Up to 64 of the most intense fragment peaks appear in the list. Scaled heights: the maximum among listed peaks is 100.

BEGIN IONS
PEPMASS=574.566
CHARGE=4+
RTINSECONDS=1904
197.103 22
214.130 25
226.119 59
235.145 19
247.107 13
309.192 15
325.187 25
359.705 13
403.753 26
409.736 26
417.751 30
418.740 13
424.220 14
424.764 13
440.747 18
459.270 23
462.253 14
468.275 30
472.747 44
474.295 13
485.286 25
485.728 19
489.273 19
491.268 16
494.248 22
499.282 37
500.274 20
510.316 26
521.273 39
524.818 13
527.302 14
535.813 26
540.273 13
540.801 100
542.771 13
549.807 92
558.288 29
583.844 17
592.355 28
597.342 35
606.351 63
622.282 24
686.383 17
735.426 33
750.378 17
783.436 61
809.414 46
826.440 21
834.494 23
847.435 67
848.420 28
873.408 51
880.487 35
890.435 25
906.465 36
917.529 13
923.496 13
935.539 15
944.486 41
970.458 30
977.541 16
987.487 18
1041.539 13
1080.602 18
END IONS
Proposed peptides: no reliable match
Precursor neutral mass: 2294.235 Da

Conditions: The analysed material came from Homo sapiens. Conditions of this sample: strain: HUDEP-2. Digest: trypsin. Acquisition: HCD on Q Exactive.